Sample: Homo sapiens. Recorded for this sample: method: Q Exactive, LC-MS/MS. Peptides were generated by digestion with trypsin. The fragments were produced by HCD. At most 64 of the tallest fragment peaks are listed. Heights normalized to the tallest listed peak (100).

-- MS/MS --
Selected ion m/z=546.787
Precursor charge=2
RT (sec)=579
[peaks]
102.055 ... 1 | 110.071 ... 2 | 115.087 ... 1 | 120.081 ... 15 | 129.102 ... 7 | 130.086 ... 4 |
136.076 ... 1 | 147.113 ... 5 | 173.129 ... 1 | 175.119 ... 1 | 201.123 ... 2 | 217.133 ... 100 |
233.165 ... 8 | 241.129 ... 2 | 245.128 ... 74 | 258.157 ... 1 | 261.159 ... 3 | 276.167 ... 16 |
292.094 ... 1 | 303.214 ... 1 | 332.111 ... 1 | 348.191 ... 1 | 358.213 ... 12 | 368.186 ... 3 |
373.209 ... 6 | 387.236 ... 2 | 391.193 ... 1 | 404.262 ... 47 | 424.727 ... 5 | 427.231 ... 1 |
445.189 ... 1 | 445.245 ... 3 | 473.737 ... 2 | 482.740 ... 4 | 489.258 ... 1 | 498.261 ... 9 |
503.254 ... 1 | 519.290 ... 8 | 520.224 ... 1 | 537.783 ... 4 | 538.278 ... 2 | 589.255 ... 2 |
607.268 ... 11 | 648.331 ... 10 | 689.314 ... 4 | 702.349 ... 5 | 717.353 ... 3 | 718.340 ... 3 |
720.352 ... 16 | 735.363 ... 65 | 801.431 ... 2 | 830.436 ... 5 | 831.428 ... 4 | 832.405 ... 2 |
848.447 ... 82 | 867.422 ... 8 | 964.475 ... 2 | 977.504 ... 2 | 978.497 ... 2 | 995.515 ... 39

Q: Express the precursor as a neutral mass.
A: Take the m/z, subtract 1.00728, multiply what remains by 2, and you get 1091.559 Da.

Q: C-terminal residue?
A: Lysine, i.e. K.

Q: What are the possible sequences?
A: PFLSEDTRK, 99%

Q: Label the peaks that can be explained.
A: immonium E = 102.055 | immonium F = 120.081 | y1-18 = 129.102 | y1-17 = 130.086 | y1 = 147.113 | internal-LS-28 = 173.129 | internal-LS = 201.123 | a2 = 217.133 | internal-FL-28 = 233.165 | b2 = 245.128 | internal-TR = 258.157 | internal-FL = 261.159 | y2 = 303.214 | internal-SED = 332.111 | internal-FLS = 348.191 | b3 = 358.213 | y6^2 = 368.186 | y3-17 = 387.236 | y3 = 404.262 | y7^2 = 424.727 | b4-18 = 427.231 | b4 = 445.245 | b8^2 = 473.737 | y8-18^2 = 489.258 | y8^2 = 498.261 | y4 = 519.290 | precursor-18^2 = 537.783 | precursor-17^2 = 538.278 | y5 = 648.331 | b6 = 689.314 | y6-18 = 717.353 | y6-17 = 718.340 | y6 = 735.363 | y7-18 = 830.436 | y7-17 = 831.428 | y7 = 848.447 | y8-18 = 977.504 | y8-17 = 978.497 | y8 = 995.515

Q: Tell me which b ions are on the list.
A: b2, b3, b4, b6 and b8.

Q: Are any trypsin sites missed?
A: Yes: after R8 (1 in all).